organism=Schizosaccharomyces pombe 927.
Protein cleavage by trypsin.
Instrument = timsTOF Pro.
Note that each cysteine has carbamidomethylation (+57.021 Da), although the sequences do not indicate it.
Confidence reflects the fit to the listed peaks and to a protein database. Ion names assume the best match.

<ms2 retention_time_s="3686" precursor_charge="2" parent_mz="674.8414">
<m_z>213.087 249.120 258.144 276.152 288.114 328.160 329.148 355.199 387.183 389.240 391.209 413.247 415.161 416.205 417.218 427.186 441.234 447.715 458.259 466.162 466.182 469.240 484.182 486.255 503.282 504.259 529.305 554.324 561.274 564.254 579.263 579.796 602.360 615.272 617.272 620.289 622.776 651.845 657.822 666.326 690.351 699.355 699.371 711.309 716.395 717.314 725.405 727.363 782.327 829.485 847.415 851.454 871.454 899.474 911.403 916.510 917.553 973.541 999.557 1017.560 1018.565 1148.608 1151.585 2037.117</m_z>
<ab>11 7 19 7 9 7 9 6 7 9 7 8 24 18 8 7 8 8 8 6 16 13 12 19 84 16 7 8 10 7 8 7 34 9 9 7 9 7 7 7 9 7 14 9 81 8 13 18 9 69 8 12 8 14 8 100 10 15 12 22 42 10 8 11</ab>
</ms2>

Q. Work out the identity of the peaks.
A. 276.152 is y2, 389.240 is y3, 503.282 is y4, 602.360 is y5, 716.395 is y6, 829.485 is y7, 916.510 is y8, 1017.560 is y9, 1148.608 is y10, 258.144 is y2-H2O, 486.255 is y4-NH3, 699.371 is y6-NH3, 899.474 is y8-NH3, 999.557 is y9-H2O, 415.161 is b4-H2O, 615.272 is b6-H2O, 666.326 is prec-NH3^2, 328.160 is internal NVN

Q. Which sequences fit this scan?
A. EAMTSLNVNLEK
Probability: 99%

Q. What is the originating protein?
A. Pheromone-processing carboxypeptidase kex1 (kex1, O60123), residues 312 to 323.

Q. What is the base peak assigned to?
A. Ion: y8. m/z: 916.510. Corresponds to the last 8 residues (SLNVNLEK), charge 1+.

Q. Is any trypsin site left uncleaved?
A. Zero missed sites.

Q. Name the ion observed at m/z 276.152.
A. The signal at m/z 276.152 corresponds to y2, namely the last 2 residues (EK), charge 1+.